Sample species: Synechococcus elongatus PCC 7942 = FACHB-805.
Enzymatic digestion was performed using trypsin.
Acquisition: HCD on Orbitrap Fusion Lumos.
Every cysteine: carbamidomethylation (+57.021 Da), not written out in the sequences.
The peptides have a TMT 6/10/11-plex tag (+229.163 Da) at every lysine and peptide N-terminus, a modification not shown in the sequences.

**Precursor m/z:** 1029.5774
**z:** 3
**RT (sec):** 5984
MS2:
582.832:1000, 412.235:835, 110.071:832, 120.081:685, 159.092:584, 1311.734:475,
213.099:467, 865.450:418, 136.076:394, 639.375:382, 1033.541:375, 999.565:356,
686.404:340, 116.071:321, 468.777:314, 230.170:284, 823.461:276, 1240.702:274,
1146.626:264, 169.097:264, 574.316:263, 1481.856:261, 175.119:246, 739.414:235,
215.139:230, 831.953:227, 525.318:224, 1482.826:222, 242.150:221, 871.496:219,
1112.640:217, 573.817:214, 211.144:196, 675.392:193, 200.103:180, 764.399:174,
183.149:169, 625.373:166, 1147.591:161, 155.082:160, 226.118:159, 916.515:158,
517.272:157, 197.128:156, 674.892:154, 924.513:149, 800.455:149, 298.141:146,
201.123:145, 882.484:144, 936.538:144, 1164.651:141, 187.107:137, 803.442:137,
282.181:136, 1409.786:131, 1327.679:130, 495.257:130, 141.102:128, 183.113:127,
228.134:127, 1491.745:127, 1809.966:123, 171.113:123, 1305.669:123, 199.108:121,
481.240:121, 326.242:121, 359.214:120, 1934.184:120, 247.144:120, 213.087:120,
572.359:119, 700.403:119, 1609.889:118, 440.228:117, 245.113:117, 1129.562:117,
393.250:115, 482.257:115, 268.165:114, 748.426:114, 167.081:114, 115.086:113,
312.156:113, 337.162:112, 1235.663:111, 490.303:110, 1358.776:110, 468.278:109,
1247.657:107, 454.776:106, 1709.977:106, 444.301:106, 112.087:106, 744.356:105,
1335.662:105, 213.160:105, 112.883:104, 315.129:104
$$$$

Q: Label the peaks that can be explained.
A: 175.119 y1 +R, 800.455 y7, 871.496 y8 +A, 999.565 y9 +Q, 1112.640 y10 +I, 1240.702 y11 +Q, 1311.734 y12 +A, 1481.856 y14 +GI, 1609.889 y15 +Q, 1809.966 y17 +AE, 572.359 b3 +TQL, 686.404 b4 +N, 823.461 b5 +H, 412.235 b5 2+, 936.538 b6 +I, 468.777 b6 2+, 525.318 b7 2+ +L, 1164.651 b8 +D, 582.832 b8 2+, 639.375 b9 2+ +L, 674.892 b10 2+ +A, 739.414 b11 2+ +E, 803.442 b12 2+ +Q, 831.953 b13 2+ +G, 574.316 b8-NH3 2+, 171.113 int GI, 200.103 int AQ, 228.134 int LN, 242.150 int QL, 315.129 int EQG, 110.071 Imm-H, 112.087 Imm-R-NH3, 230.170 whole tag, 675.392 b10 2+ isotope

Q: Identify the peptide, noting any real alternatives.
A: TQLNHILDLAEQGIAQIQAAQLEALR [98%]